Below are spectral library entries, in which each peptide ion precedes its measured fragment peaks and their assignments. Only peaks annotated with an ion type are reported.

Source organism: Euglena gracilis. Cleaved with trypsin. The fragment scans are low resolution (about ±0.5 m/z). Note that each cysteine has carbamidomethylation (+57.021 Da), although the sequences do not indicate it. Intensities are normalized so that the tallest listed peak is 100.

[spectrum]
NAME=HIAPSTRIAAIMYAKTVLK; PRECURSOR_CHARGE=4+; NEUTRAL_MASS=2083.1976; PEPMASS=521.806
m/z           интенсивность отнесение
223.12        34            a2
251.12        22            b2
304.14        17            b3-H2O or b6++
443.23        15            y4-NH3
460.28        20            y4
474.74        21            b9++
509.76        76            b10++
566.31        100           b11++
588.38        20            y5
631.83        27            b12++
659.42        32            y6
713.87        19            b13++
822.48        35            y7
833.97        14            y15++
882.51        24            y16++
Confidence: confident, 99%

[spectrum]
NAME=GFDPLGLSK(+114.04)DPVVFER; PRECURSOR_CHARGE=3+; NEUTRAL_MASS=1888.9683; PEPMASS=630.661
m/z           интенсивность отнесение
320.10        18            b3
451.19        13            y3
524.59        14            y13+++
550.27        88            y4
552.77        12            y8++
559.24        37            a6
595.79        36            y9++
624.60        38            precursor-H2O+++
649.34        18            y5
680.84        43            y11++
700.34        16            b7
729.38        17            y6-NH3
746.39        91            y6
784.85        16            b14-H2O++
785.91        100           y13++
843.93        67            y14++
861.43        20            y7
1190.63       17            y9
Confidence: confident, 99%

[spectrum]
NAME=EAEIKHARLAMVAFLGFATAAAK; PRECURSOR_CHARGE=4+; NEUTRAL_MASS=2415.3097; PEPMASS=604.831
m/z           интенсивность отнесение
330.09        5             b3
461.24        13            y5
462.25        5             y5 13C
532.28        32            y6
533.28        6             y6 13C
625.82        9             b11++
675.34        21            b12++
679.35        21            y7
680.34        10            y7 13C
710.87        56            b13++
736.37        100           y8
762.39        4             b7-NH3
784.40        32            b14++
849.47        9             y9
869.46        12            b16++
Confidence: confident, 99%

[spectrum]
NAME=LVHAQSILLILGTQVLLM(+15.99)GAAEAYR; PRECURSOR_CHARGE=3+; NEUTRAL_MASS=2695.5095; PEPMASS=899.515
m/z           интенсивность отнесение
338.15        15            y2
409.19        29            y3
488.27        16            b9++
499.22        9             y9++
538.23        38            y4
544.82        33            b10++
601.36        16            b11++
605.29        8             y11++
609.27        48            y5
610.27        8             y5 13C
629.87        16            b12++
671.39        15            b13-H2O++
680.31        17            y6
735.42        29            b14-H2O++
737.34        100           y7
744.44        13            b14++
748.36        12            y14++
784.96        17            b15-H2O++
793.97        64            b15++
851.01        28            b16++
862.49        17            b8
884.38        61            y8
885.38        21            y8 13C
893.50        12            precursor-H2O+++
907.55        9             b17++
975.59        39            b9
976.59        11            b9 13C
980.57        17            b18++
997.46        42            y9
998.47        27            y9 13C
1009.58       9             b19++
1044.60       8             b20++
1088.67       28            b10
1089.67       16            b10 13C
1110.55       41            y10
1111.56       24            y10 13C
Confidence: confident, 99%